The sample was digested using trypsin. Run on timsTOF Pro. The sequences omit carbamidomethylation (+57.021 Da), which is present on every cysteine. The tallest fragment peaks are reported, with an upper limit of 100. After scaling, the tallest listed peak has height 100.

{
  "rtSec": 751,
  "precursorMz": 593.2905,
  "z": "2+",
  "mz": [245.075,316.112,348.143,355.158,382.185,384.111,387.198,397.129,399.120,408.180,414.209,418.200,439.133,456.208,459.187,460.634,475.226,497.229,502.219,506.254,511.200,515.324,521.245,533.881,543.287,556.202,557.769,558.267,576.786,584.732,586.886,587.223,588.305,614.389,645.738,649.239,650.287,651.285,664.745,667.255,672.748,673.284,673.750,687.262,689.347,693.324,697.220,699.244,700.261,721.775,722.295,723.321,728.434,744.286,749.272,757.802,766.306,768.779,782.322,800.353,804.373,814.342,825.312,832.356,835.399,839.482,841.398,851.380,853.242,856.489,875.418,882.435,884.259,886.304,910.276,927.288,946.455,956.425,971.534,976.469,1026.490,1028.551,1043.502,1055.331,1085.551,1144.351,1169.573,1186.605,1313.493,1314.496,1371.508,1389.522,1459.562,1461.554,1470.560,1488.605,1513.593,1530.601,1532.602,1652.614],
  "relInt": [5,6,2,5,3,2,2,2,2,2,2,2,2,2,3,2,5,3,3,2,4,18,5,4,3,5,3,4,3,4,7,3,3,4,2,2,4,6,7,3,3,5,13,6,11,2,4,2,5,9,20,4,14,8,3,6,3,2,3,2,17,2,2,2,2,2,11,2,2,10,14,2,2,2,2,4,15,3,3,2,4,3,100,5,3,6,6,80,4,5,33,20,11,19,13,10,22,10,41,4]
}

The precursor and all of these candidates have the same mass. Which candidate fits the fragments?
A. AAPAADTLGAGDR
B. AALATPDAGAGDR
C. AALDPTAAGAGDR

A, which is AAPAADTLGAGDR. In terms of matched b and y ions, the counts are 10 for A, 4 for B and 4 for C.

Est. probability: 99%
Matched peaks: y11 at 1043.502 | y8 at 804.373 | y10 at 946.455 | y9 at 875.418 | y7 at 689.347 | internal PAAD at 355.158 | y5 at 475.226 | y11-NH3 at 1026.490 | y6 at 588.305 | y12++ at 557.769 | b6 at 497.229 | internal PAADT at 456.208 | y4 at 418.200